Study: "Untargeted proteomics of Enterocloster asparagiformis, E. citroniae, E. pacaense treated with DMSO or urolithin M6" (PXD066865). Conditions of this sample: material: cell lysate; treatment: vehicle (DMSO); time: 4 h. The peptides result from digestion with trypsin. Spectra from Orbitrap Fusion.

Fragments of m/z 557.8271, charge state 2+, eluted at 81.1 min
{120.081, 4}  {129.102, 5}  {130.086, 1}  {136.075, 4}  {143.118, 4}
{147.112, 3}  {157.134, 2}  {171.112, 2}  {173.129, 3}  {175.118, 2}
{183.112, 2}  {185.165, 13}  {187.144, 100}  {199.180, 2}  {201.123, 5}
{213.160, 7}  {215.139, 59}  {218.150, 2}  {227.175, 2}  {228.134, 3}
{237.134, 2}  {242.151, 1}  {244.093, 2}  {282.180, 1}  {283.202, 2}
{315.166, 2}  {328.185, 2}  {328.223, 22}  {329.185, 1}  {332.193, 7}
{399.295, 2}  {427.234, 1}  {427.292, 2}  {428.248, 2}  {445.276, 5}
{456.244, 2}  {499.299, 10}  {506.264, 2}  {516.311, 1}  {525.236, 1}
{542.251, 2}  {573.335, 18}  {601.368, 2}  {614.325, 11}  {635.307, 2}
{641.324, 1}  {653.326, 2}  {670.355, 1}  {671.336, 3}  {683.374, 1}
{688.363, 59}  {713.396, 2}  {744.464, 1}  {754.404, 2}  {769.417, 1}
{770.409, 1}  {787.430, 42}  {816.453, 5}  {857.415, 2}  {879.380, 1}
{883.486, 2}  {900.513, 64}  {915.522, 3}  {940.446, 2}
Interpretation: TILVN(deam)GALNAK 0.99
Molecular formula: C49H87N13O16; Calculated monoisotopic mass: 1113.6394 Da; Mass error: +0.2 ppm; Intensity explained: 84%; Bond coverage: 9 of 10; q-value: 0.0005
Fragment matches:
y1-H2O 129.10
y1-NH3 130.09
y1 147.11
internal LV-CO 185.17
a2 187.14
internal IL-CO 199.18
y2-NH3 201.12
internal LV 213.16
b2 215.14
y2 218.15
internal IL 227.18
internal LN 228.13
internal GAL 242.15
internal N(deam)GA 244.09
y3-NH3 315.17
internal LVN(deam) 328.19
b3 328.22
y3 332.19
a4 399.30
b4 427.29
y4-NH3 428.25
y4 445.28
y5 516.31
y6 573.34
y7-NH3 671.34
y7 688.36
y8-NH3 770.41
y8 787.43
y9-NH3 883.49
y9 900.51